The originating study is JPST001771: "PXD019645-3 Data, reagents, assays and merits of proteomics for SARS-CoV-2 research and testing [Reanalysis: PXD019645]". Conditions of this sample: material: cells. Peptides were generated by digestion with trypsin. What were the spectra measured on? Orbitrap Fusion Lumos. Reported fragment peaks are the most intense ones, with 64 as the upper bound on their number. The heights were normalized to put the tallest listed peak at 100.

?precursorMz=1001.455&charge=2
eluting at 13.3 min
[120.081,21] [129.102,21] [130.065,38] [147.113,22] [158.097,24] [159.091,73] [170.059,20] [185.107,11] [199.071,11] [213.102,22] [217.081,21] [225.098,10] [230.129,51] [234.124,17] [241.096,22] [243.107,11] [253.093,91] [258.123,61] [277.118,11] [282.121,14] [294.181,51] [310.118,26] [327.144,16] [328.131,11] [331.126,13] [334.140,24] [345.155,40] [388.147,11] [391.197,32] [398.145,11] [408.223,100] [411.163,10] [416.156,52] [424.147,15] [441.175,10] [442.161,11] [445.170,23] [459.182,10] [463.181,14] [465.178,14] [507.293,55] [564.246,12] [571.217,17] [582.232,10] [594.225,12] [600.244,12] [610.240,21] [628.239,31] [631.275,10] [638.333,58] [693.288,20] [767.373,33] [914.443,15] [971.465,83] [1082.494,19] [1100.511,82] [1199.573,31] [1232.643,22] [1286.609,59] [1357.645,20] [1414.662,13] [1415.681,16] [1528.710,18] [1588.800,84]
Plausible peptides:
- WASENGASVEGFEMVNFK | 99%
Modified residues: none | Elemental formula: C89H128N22O29S | Explained intensity: 63% | Neutral mass: 2000.895 Da | Order not shown by the fragments: W1-A2
Matched peaks: 120.081 [F immonium]; 129.102 [y1-H2O]; 147.113 [y1]; 159.091 [W immonium]; 199.071 [internal-SE-H2O]; 217.081 [internal-SE]; 230.129 [a2]; 243.107 [internal-NGA]; 258.123 [b2]; 277.118 [internal-FE]; 294.181 [y2]; 327.144 [b3-H2O]; 331.126 [internal-SEN]; 334.140 [internal-EGF]; 345.155 [b3]; 388.147 [internal-SENG]; 391.197 [y3-NH3]; 408.223 [y3]; 463.181 [internal-EGFE]; 465.178 [internal-GFEM]; 507.293 [y4]; 571.217 [b5-NH3]; 628.239 [b6-NH3]; 638.333 [y5]; 767.373 [y6]; 914.443 [y7]; 971.465 [y8]; 1082.494 [y9-H2O]; 1100.511 [y9]; 1199.573 [y10]; 1286.609 [y11]; 1357.645 [y12]; 1414.662 [y13]; 1528.710 [y14]